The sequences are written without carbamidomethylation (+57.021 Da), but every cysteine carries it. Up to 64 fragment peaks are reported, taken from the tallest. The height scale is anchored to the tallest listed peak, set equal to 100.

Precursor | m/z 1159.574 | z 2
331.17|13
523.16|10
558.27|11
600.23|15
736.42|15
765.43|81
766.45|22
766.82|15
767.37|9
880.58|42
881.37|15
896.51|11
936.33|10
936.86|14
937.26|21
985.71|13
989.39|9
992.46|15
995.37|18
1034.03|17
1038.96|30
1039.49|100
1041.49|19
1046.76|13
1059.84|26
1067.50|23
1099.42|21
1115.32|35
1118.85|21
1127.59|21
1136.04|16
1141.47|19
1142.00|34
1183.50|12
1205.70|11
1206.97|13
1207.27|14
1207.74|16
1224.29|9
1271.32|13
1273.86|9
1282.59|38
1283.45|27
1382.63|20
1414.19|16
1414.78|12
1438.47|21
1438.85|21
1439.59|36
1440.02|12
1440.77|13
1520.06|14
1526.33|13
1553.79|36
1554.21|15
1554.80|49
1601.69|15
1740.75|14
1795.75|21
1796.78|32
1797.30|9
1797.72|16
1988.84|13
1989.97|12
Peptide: KLPAIGGNEGVTWDDGVYDGVR (high)
Modified residues: none | Calculated monoisotopic mass: 2317.1339 Da | Share of listed intensity explained: 29% | Backbone bonds with an ion: 6 of 21 | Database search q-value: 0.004 | Precursor neutral mass: 2317.133 Da | Order taken from the database: K1-L2, P3-I5, G6-V11, T12-W13, G16-D19, G20-R22
Marked peaks: {"y3": 331.17, "y7": 765.43, "y9": 995.37, "y11": 1282.59, "y17": 1795.75, "y20^2+": 1038.96, "b5": 523.16, "b15": 1553.79, "b9 or y8": 880.58, "b18^2+ or b10": 937.26, "y13 or b14": 1438.47, "y7 13C": 766.45, "y11 13C": 1283.45}

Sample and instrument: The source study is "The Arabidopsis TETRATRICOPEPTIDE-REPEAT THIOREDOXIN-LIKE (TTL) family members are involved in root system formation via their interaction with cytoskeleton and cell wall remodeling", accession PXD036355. The sample was obtained from Arabidopsis thaliana. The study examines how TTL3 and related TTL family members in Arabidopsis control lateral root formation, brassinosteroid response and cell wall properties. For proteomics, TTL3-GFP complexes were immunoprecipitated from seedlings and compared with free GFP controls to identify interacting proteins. Recorded for this sample: material: seedlings (2-week-old); extract: anti-GFP immunoprecipitate. The protein sample was treated with trypsin for digestion. Instrument of acquisition: Orbitrap Fusion. Low-resolution MS/MS; allow 0.5 m/z on fragment masses.